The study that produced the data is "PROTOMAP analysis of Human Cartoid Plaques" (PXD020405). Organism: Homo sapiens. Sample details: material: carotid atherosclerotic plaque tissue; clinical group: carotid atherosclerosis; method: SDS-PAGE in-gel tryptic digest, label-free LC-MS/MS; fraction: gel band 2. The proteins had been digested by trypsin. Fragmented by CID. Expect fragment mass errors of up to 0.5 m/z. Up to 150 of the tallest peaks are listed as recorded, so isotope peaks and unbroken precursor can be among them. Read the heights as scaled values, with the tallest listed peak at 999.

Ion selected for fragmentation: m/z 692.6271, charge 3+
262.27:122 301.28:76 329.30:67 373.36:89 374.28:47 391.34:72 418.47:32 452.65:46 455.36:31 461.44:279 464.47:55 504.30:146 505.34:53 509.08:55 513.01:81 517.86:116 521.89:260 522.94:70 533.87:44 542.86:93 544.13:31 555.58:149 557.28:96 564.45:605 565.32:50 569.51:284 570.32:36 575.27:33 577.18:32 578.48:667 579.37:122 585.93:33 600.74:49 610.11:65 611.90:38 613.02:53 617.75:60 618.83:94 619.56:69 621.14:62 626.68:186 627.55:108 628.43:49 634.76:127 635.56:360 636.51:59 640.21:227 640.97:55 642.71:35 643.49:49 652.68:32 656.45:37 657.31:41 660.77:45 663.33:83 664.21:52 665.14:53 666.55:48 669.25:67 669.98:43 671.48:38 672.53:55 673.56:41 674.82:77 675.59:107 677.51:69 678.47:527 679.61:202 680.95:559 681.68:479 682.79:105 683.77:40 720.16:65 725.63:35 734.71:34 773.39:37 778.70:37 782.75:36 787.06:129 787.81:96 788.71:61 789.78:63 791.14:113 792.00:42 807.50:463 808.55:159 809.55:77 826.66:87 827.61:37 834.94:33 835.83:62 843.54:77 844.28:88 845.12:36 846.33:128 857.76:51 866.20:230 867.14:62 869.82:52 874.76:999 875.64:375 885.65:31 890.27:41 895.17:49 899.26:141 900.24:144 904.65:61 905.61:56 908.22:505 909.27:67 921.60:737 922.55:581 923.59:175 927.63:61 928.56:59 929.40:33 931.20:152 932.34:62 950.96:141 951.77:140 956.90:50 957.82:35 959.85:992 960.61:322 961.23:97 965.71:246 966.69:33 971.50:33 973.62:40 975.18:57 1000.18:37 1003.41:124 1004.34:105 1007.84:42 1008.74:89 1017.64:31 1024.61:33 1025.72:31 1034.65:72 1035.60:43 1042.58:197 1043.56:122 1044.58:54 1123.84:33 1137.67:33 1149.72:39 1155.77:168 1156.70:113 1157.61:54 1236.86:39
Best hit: ASGLGDHC(cam)EDINEC(pam)LEDK - 0.90
Modifications: carbamidomethylation on C8 and propionamide on C14; Theoretical neutral mass: 2074.8572 Da; Mass error: +1.1 ppm; Explained intensity: 51%; Protein: Latent-transforming growth factor beta-binding protein 1 (LTBP1, Q14766); Position in protein: 1152-1169; Taxon: Homo sapiens; Neutral mass: 2074.859 Da
Fragment ions: 262.27 [y2] | 329.30 [b4] | 373.36 [y3-H2O] | 391.34 [y3] | 461.44 [y7++] | 504.30 [y4] | 505.34 [y4 M+1] | 513.01 [b10-H2O++] | 517.86 [y8++] | 521.89 [b10++] | 564.45 [y13+++] | 569.51 [b11-H2O++] | 578.48 [b11++] | 635.56 [b12++] | 640.21 [y10++ or y16+++] | 678.47 [y5] | 679.61 [y5 M+1] | 787.06 [b14++] | 807.50 [y6] | 808.55 [y6 M+1] | 846.33 [y13++] | 874.76 [y14++] | 899.26 [b16-H2O++] | 908.22 [b16++] | 921.60 [y7] | 931.20 [y15++] | 959.85 [y16++] | 965.71 [b17++] | 1003.41 [y17++] | 1034.65 [y8] | 1035.60 [y8 M+1] | 1042.58 [b10] | 1043.56 [b10 M+1] | 1149.72 [y9] | 1155.77 [b11] | 1156.70 [b11 M+1]